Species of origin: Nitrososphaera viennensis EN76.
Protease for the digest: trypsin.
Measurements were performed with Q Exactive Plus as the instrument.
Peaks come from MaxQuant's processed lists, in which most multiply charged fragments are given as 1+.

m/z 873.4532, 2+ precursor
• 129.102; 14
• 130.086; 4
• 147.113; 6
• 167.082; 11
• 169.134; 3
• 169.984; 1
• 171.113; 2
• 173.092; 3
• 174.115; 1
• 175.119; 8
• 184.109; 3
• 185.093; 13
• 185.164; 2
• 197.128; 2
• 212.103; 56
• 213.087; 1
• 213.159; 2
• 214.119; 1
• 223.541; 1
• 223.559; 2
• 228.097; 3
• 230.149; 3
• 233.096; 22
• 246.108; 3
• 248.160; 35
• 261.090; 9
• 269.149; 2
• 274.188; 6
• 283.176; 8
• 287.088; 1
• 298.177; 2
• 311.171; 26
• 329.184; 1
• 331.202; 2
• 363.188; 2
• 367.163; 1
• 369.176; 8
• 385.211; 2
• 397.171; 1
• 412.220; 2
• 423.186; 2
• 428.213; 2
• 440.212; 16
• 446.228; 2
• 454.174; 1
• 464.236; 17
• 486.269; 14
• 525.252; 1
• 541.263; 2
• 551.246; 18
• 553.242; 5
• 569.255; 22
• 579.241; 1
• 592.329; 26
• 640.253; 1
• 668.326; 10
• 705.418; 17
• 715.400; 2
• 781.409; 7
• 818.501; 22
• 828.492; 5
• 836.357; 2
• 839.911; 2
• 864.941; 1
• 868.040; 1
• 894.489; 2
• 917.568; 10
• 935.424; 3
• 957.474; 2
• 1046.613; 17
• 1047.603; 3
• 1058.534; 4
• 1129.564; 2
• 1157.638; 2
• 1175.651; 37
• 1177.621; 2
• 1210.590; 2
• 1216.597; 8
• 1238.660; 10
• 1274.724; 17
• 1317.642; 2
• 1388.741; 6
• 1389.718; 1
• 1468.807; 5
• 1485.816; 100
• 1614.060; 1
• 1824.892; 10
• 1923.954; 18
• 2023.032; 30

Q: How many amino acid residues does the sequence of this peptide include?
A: A total of 15 residues.

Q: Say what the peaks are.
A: 1485.816 y13, 212.103 int(PN), 1175.651 y10, 248.160 y2, 592.329 y5, 311.171 int(PNV), 569.255 int(PNVEE), 233.096 a2, 818.501 y7, 464.236 y4, 705.418 y6, 1046.613 y9, 1274.724 y11, 440.212 int(PNVE), 129.102 y1-H2O, 668.326 int(PNVEEV), 917.568 y8, 261.090 b2, 147.113 y1, 553.242 b5-H2O, 1468.807 y13-NH3, 130.086 y1-NH3, 230.149 y2-H2O, 184.109 int(PN-CO), 185.164 int(VI-CO), 1157.638 y10-H2O, 446.228 y4-H2O, 363.188 y3, 213.159 int(VI), 864.941 precursor-NH3(2+), 454.174 b4-H2O, 214.119 int(NV)

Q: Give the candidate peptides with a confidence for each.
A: {"EMPNVEEVIIKTDTK": "confident"}

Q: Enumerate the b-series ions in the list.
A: b2.

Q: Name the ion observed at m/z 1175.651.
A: It is y10 at m/z 1175.651: the last 10 residues (EEVIIKTDTK), charge 1+.